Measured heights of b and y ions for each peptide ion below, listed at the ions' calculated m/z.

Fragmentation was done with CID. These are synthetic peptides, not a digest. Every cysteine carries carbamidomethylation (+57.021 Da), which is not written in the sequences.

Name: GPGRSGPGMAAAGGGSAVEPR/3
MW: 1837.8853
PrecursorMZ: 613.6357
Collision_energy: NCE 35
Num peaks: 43
272.172 32 y(2)
368.204 4 b(4)
386.701 1 y(8)++
399.190 6 b(9)++
401.214 24 y(3)
415.212 3 y(9)++
434.708 16 b(10)++
450.730 5 y(10)++
455.236 2 b(5)
470.227 37 b(11)++
486.249 4 y(11)++
500.283 35 y(4)
505.745 100 b(12)++
512.258 4 b(6)
521.767 4 y(12)++
534.256 50 b(13)++
562.767 34 b(14)++
571.320 24 y(5)
587.288 5 y(13)++
591.278 16 b(15)++
634.794 15 b(16)++
658.352 17 y(6)
664.325 2 y(15)++
666.332 2 b(8)
670.312 42 b(17)++
692.836 2 y(16)++
715.373 29 y(7)
719.846 53 b(18)++
736.352 2 y(17)++
772.395 46 y(8)
784.368 84 b(19)++
797.372 7 b(9)
814.402 1 y(18)++
829.416 98 y(9)
832.894 2 b(20)++
842.913 2 y(19)++
868.409 8 b(10)
900.453 28 y(10)
939.447 8 b(11)
971.490 8 y(11)
1010.484 3 b(12)
1042.528 2 y(12)
1067.505 1 b(13)

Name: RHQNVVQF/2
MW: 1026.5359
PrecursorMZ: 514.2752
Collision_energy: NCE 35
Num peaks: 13
166.086 6 y(1)
268.638 1 b(4)++
294.145 24 y(2)
318.172 8 b(5)++
393.213 3 y(3)
422.226 6 b(3)
431.736 100 b(7)++
492.282 11 y(4)
536.269 1 b(4)
606.325 1 y(5)
635.337 8 b(5)
734.406 30 b(6)
862.464 6 b(7)

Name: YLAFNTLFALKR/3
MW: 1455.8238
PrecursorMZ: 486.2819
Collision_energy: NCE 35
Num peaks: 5
277.155 8 b(2)
348.192 1 b(3)
555.327 9 y(9)++
590.846 100 y(10)++
647.388 6 y(11)++

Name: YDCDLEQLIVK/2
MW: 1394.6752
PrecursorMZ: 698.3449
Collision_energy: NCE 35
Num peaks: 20
246.181 24 y(2)
279.098 12 b(2)
359.265 20 y(3)
439.128 18 b(3)
472.349 29 y(4)
554.155 17 b(4)
559.300 100 y(9)++
600.408 42 y(5)
616.813 6 y(10)++
667.239 34 b(5)
729.451 73 y(6)
796.282 20 b(6)
842.535 37 y(7)
924.340 14 b(7)
957.562 52 y(8)
1037.424 25 b(8)
1117.592 52 y(9)
1150.509 42 b(9)
1232.619 12 y(10)
1249.577 34 b(10)

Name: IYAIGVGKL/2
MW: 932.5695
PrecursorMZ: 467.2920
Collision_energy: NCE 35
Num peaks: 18
237.158 1 y(5)++
260.197 3 y(2)
277.155 43 b(2)
317.218 16 y(3)
329.218 2 y(7)++
348.192 34 b(3)
401.745 27 b(8)++
410.750 35 y(8)++
416.287 12 y(4)
461.276 8 b(4)
473.308 22 y(5)
518.297 4 b(5)
586.392 23 y(6)
617.366 18 b(6)
657.429 100 y(7)
674.387 7 b(7)
802.482 24 b(8)
820.493 10 y(8)

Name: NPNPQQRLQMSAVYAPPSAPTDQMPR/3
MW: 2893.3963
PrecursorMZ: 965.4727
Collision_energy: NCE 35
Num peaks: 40
403.212 1 y(3)
531.271 4 y(4)
550.264 4 y(10)++
551.257 5 b(5)
598.790 66 y(11)++
634.309 4 y(12)++
679.316 1 b(6)
683.338 7 b(12)++
715.840 3 y(13)++
732.872 15 b(13)++
747.345 2 y(6)
765.375 2 y(14)++
800.893 9 y(15)++
814.404 19 b(14)++
835.417 1 b(7)
844.398 12 y(7)
849.923 100 b(15)++
898.449 7 b(16)++
909.929 3 y(17)++
915.435 5 y(8)
946.975 16 b(17)++
948.501 12 b(8)
990.491 1 b(18)++
1002.467 4 y(9)
1026.010 9 b(19)++
1076.560 2 b(9)
1099.520 7 y(10)
1182.574 2 b(22)++
1196.573 93 y(11)
1207.600 1 b(10)
1246.603 2 b(23)++
1267.610 11 y(12)
1285.136 1 y(23)++
1312.123 2 b(24)++
1365.669 1 b(12)
1430.673 6 y(13)
1464.738 2 b(13)
1529.742 1 y(14)
1627.801 2 b(14)
1698.838 18 b(15)

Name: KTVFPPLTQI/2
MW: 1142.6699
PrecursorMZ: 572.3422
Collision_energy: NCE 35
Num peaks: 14
230.150 8 b(2)
260.160 5 y(2)
329.218 4 b(3)
361.208 18 y(3)
442.766 6 b(8)++
476.287 97 b(4)
506.795 53 b(9)++
668.398 100 y(6)
670.392 3 b(6)
783.476 38 b(7)
815.466 10 y(7)
884.524 21 b(8)
1012.583 14 b(9)
1015.582 6 y(9)

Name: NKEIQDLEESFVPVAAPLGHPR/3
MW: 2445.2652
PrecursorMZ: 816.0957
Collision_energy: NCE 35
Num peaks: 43
272.172 2 y(2)
338.698 7 y(6)++
372.188 2 b(3)
374.217 1 y(7)++
409.231 2 y(3)
466.252 3 y(4)
485.272 3 b(4)
507.796 43 y(10)++
550.267 1 b(9)++
557.330 7 y(11)++
579.336 2 y(5)
593.783 4 b(10)++
613.330 2 b(5)
630.864 3 y(12)++
667.317 4 b(11)++
674.380 2 y(13)++
676.389 42 y(6)
716.851 7 b(12)++
728.357 5 b(6)
738.902 2 y(14)++
747.426 18 y(7)
765.378 2 b(13)++
803.423 4 y(15)++
818.463 2 y(8)
841.441 4 b(7)
850.430 3 b(15)++
859.965 2 y(16)++
885.949 5 b(16)++
917.532 8 y(9)
970.484 3 b(8)
981.508 3 y(18)++
1014.584 100 y(10)
1019.528 1 b(19)++
1038.050 3 y(19)++
1088.058 4 b(20)++
1099.527 4 b(9)
1102.571 10 y(20)++
1113.653 4 y(11)
1136.584 1 b(21)++
1186.559 3 b(10)
1260.721 2 y(12)
1333.627 7 b(11)
1432.695 25 b(12)

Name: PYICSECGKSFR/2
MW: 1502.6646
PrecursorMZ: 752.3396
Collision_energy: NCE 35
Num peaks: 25
261.123 30 b(2)
322.187 6 y(2)
374.207 14 b(3)
377.687 2 y(6)++
409.219 29 y(3)
485.724 4 y(8)++
534.238 12 b(4)
537.314 7 y(4)
565.740 22 y(9)++
594.336 24 y(5)
621.270 4 b(5)
622.282 100 y(10)++
665.284 1 b(11)++
703.813 55 y(11)++
754.366 2 y(6)
883.409 25 y(7)
910.343 5 b(7)
967.365 2 b(8)
970.441 73 y(8)
1095.460 17 b(9)
1130.472 98 y(9)
1182.492 3 b(10)
1243.556 42 y(10)
1329.560 6 b(11)
1406.619 4 y(11)